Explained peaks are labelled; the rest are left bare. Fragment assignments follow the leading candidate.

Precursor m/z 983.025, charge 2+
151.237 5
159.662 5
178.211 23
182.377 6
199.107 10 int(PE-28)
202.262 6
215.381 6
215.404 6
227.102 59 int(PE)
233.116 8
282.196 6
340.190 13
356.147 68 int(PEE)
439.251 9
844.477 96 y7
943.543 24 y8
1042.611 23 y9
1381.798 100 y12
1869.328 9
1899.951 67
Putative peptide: DLPEEPEIVVPIEETKK - strong, 90%
Theoretical neutral mass: 1964.0354 Da | Backbone bonds with an ion: 4 of 16 | Protein: Protein KRI1 homolog (LOC113501963, A0A7E5WEH8) | Protein positions: 541-557

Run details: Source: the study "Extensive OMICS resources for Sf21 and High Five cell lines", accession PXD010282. Species listed for the study: Spodoptera frugiperda and Trichoplusia ni. The proteins had been digested by trypsin. Peaks come from MaxQuant's processed lists, in which most multiply charged fragments are given as 1+.